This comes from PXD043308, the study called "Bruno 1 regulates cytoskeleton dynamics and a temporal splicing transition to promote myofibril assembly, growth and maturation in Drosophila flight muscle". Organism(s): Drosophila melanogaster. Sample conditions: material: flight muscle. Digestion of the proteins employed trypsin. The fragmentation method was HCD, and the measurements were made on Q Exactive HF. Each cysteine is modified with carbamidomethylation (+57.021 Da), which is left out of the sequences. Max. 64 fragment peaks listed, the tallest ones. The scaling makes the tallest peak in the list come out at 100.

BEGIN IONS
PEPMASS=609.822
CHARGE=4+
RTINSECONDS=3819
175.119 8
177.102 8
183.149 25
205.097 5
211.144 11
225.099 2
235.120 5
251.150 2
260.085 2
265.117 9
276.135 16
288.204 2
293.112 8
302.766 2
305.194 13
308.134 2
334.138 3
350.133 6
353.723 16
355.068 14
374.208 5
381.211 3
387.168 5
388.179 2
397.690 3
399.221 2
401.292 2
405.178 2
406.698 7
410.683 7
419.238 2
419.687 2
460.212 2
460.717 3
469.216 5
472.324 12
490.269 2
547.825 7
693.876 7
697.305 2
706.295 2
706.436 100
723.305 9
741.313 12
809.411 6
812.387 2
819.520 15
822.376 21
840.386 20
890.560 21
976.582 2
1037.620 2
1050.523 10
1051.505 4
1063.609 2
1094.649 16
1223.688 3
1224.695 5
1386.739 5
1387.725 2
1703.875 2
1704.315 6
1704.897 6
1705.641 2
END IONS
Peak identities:
175.12,y1
288.20,y2
401.29,y3
472.32,y4
305.19,y5^2+
706.44,y6
353.72,y6^2+
819.52,y7
890.56,y8
1037.62,y9
1094.65,y10
547.83,y10^2+
1223.69,y11
1386.74,y12
693.88,y12^2+
260.09,b3
741.31,b8
840.39,b9
469.22,b10^2+
1050.52,b11
723.31,b8-H2O
822.38,b9-H2O
460.21,b10-H2O^2+
812.39,a9
177.10,internal GF-CO
183.15,internal PI-CO
205.10,internal GF
211.14,internal PI
225.10,internal SH
235.12,internal PH
265.12,internal YE-CO
276.14,internal GFA
293.11,internal YE
334.14,internal EGF
350.13,internal YEG
374.21,internal PIY
405.18,internal EGFA
419.24,internal ALPH
Plausible peptides:
- SGDGVSHTVPIYEGFALPHAILR [0.99]
Modifications: none
Calculated monoisotopic mass: 2435.2597 Da
Cleavages seen: 16 of 22
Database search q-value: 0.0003
Source protein: Actin, indirect flight muscle (Act88F, P83967)
Residues: 156-178
Species: Drosophila melanogaster
Neutral mass: 2435.259 Da
Cleavage: one end was not made by the enzyme